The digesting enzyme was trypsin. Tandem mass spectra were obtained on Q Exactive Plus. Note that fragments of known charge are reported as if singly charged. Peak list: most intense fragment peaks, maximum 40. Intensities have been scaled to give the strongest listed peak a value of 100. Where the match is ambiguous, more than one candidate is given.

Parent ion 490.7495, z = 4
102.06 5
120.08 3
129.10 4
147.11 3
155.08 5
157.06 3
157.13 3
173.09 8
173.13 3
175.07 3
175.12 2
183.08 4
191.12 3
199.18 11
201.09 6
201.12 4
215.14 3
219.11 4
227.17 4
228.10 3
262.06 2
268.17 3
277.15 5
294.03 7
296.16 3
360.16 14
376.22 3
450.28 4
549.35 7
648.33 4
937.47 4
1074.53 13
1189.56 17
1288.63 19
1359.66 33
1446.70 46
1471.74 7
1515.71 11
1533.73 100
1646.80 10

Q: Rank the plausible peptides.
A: EALLSSAVDHGSDEVKFR [confident]

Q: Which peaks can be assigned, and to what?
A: 102.06 is a_1, 120.08 is immonium F, 157.06 is internal-SS-H2O, 173.09 is a_2, 173.13 is internal-LS-CO, 175.07 is internal-SS, 175.12 is y_1, 183.08 is b_2-H2O, 199.18 is internal-LL-CO, 201.09 is b_2, 201.12 is internal-LS, 227.17 is internal-LL, 296.16 is b_3-H2O, 450.28 is y_3, 549.35 is y_4, 937.47 is y_8, 1074.53 is y_9, 1189.56 is y_10, 1288.63 is y_11, 1359.66 is y_12, 1446.70 is y_13, 1515.71 is y_14-H2O, 1533.73 is y_14, 1646.80 is y_15